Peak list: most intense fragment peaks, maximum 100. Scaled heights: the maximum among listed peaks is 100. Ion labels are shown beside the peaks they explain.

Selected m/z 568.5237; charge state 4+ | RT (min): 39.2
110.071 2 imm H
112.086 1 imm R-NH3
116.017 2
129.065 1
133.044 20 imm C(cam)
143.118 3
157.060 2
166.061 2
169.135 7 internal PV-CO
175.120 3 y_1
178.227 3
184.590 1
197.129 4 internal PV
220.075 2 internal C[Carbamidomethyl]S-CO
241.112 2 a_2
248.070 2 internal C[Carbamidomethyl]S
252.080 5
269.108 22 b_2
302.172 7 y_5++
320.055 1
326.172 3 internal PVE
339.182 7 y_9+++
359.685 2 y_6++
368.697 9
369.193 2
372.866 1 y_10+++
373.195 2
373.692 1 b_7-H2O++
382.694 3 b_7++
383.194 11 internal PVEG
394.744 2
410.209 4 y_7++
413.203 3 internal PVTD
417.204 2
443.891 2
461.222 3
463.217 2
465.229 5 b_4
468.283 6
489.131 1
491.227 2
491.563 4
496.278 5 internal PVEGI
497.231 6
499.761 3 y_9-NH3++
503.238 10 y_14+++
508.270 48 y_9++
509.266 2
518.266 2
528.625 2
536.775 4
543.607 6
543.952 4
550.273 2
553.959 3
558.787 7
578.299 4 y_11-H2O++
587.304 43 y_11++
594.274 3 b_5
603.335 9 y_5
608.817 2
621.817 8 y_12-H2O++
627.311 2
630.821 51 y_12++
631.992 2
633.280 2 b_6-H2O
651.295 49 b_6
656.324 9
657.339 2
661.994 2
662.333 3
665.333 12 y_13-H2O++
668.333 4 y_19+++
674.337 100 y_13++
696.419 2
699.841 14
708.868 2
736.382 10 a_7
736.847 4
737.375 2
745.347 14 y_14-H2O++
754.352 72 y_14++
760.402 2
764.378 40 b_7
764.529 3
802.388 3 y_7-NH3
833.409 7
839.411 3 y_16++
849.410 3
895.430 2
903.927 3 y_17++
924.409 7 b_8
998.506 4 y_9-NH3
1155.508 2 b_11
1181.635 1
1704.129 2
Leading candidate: MHPVEGIC[Carbamidomethyl]SSGTPVTDSQGRR, firm
Theoretical neutral mass: 2270.0532 Da; Error: +5.5 ppm; Explained intensity: 80%; Bond coverage: 14 of 20; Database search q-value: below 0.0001; Residues the ladder does not order: M1-H2, P3-V4, P13-V14, S17-R20

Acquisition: Cleaved with trypsin. Note that the data were acquired on Orbitrap Fusion Lumos with HCD fragmentation.